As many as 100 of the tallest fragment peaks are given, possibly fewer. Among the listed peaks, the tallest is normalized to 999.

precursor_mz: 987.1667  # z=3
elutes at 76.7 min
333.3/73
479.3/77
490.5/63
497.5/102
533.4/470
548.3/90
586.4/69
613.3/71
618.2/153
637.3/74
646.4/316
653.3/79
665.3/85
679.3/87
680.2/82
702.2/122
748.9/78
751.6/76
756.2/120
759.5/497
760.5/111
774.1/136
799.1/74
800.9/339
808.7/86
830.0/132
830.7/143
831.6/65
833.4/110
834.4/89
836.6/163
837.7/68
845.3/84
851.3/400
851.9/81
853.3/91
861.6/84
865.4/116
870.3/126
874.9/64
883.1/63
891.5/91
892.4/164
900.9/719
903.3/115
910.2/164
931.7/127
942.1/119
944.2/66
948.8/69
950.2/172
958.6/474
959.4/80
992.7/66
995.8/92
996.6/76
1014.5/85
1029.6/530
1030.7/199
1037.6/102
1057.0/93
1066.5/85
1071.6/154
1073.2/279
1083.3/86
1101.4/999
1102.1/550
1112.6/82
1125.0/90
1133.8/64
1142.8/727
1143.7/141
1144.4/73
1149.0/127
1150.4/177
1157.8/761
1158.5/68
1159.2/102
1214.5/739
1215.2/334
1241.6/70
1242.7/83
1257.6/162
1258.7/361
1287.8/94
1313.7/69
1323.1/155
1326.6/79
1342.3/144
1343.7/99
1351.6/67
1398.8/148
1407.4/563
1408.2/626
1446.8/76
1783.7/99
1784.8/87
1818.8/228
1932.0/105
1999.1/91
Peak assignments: y5 533.4; y6 +I 646.4; y7 +I 759.5; y8 +A 830.7; y9 +Q 958.6; y10 +A 1029.6; y11 +L 1142.8; y16++ 808.7; y22++ 1073.2; b6 586.4; b10 1014.5; b11 +G 1071.6; b16++ 774.1; b23++ 1101.4; b24++ +I 1157.8; b25++ +I 1214.5; b26++ +S 1257.6; b29++ +EGL 1407.4; y15-H2O++ 748.9; b14-H2O 1326.6; b21-H2O++ 992.7; a12 1158.5; y7 isotope 760.5; y8 isotope 831.6; y10 isotope 1030.7; y11 isotope 1143.7
Candidates:
* EVASQANDQAGDGTTTATVLAQAIISEGLK (0.90)
Modifications: none
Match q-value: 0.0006
Observed mass: 2958.478 Da
Residues the ladder does not order: E1-A6, N7-D8, Q9-A10, D12-T14, A17-V19, E27-L29

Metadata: Proteins were digested with trypsin. Instrument of acquisition: LTQ Orbitrap XL ETD. Fragment masses are of low resolution, good to about 0.5 m/z.